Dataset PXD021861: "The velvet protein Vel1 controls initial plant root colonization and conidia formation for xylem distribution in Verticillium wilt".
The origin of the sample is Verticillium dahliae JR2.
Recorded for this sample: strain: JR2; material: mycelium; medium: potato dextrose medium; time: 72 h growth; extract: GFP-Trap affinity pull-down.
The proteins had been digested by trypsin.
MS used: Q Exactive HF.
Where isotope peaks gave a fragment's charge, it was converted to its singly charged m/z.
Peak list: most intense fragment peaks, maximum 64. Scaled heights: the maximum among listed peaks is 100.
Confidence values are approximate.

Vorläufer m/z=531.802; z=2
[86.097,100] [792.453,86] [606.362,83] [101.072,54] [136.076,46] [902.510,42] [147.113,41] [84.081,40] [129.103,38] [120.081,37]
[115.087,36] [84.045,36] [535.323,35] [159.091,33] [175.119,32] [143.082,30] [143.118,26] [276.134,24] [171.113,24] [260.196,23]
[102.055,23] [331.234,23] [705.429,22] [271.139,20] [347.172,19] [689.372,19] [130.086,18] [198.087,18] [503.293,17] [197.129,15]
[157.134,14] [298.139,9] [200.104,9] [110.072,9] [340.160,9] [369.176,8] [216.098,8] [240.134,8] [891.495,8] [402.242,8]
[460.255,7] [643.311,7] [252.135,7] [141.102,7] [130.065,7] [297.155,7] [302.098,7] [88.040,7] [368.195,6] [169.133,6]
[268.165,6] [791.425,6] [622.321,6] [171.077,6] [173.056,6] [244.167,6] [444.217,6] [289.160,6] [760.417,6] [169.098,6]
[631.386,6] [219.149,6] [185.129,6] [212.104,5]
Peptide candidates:
* AAQSVAGFALK [firm]
PTMs: none
Elemental formula: C48H79N13O14
Share of listed intensity explained: 71%
Bonds covered: 8 of 10
Measured neutral mass: 1061.589 Da
Fragment ions:
Q-NH3 immonium	84.045
K-NH3 immonium	84.081
L/I immonium	86.097
Q immonium	101.072
a2+	115.087
F immonium	120.081
y1-H2O+	129.103
y1-NH3+	130.086
b2+	143.082
internal VA-CO	143.118
y1+	147.113
internal AL-CO	157.134
internal VA	171.113
internal AL	185.129
internal QS-H2O	198.087
internal AQ	200.104
internal QS	216.098
y2+	260.196
y5++	268.165
b3+	271.139
internal AGF	276.134
y3+	331.234
b4-H2O+	340.160
internal AGFA	347.172
y5+	535.323
y6+	606.362
y7+	705.429
y8+	792.453
y9-H2O+	902.510